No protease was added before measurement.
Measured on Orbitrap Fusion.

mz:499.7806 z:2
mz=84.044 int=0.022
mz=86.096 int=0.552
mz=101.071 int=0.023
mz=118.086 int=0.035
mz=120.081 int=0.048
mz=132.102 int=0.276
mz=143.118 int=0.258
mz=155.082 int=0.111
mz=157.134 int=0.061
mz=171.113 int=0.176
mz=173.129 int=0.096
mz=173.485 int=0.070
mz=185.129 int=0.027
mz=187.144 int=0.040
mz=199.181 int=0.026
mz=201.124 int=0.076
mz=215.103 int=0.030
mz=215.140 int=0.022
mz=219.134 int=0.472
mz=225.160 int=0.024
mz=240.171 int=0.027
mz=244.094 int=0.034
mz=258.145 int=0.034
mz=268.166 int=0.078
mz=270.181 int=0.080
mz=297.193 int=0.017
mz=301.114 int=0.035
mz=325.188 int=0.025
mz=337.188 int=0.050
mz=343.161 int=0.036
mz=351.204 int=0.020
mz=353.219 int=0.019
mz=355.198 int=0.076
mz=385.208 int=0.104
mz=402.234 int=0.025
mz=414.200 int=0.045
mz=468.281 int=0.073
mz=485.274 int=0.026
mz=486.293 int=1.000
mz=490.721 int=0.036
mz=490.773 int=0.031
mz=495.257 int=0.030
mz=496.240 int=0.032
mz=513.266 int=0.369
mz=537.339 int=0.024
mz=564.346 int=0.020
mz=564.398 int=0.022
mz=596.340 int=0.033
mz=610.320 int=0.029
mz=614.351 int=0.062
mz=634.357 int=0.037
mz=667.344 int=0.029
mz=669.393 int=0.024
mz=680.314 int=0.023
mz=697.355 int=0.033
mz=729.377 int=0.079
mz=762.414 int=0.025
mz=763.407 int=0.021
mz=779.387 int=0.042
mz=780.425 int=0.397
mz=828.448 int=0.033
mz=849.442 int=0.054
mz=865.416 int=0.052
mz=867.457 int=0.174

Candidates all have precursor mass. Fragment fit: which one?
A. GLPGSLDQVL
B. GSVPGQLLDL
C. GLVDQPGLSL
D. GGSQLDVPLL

Answer: C
The b and y ions that match come to 6 for A, 2 for B, 14 for C and 2 for D.

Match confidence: 99%
Peak labels:
immonium Q-NH3	84.044
immonium L/I	86.096
immonium Q	101.071
y_1	132.102
a_2	143.118
internal PG	155.082
b_2	171.113
y_2-H2O	201.124
internal VD	215.103
y_2	219.134
internal DQ	244.094
internal GLS	258.145
internal PGL	268.166
b_3	270.181
internal VDQ	343.161
internal PGLS	355.198
b_4	385.208
y_5-H2O	468.281
a_5	485.274
y_5	486.293
prec-H2O^2+	490.773
b_5-H2O	495.257
b_5-NH3	496.240
b_5	513.266
y_6-H2O	596.340
b_6	610.320
y_6	614.351
b_7	667.344
y_7	729.377
b_8-H2O	762.414
b_8	780.425
y_8	828.448
b_9-H2O	849.442
b_9	867.457